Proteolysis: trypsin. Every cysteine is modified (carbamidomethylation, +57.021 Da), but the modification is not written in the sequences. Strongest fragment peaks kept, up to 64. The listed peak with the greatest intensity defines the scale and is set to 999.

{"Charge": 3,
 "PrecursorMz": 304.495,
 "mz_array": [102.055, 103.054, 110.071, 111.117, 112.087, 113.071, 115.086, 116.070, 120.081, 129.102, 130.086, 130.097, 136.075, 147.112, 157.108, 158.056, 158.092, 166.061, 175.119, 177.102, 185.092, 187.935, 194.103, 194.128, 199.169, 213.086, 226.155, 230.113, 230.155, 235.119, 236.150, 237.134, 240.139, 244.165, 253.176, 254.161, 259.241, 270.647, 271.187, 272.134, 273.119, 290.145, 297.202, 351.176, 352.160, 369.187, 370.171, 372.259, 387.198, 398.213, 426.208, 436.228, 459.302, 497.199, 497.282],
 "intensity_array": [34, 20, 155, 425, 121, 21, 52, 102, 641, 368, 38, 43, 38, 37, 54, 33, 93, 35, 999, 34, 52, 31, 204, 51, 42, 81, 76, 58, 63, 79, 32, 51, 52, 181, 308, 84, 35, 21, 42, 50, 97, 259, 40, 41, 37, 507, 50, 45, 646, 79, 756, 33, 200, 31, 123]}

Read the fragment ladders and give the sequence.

Precursor m/z 304.495 at 3+ works out to 910.463 Da neutral mass.

Beginning at water plus a proton (19.018), read the y ions from the C-terminus:
y1 175.119: +156.101 = R
y2 290.145: +115.026 = D
y3 387.198: +97.053 = P
From the end of the y ladder to the whole peptide (MH+): 524.27 = unidentified residues

b ions, from the N-terminus, starting at a proton (1.007):
b2 254.161: +253.154 = a gap that may be P + R (this step gives no order)
b3 369.187: +115.026 = D
b4 426.208: +57.021 = G

The complement of y 387.198 lies 99.07 from b 426.208: V

The steps fix <253.154>DGVPDR, where a mass stands for residues that they leave open.

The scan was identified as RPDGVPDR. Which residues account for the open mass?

RP weighs 253.154, for the gap of 253.154.
Its calculated mass is 910.462 Da, and the precursor gives 910.463.

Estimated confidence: 0.99
Marked peaks: {"175.119": "y1", "290.145": "y2", "387.198": "y3", "194.103": "y3(2+)", "254.161": "b2", "369.187": "b3", "426.208": "b4", "157.108": "y1-18", "158.092": "y1-17", "272.134": "y2-18", "273.119": "y2-17", "370.171": "y3-17", "236.150": "b2-18", "237.134": "b2-17", "351.176": "b3-18", "352.160": "b3-17", "398.213": "a4", "185.092": "int. PD-28", "213.086": "int. PD", "112.087": "imm(R-17)"}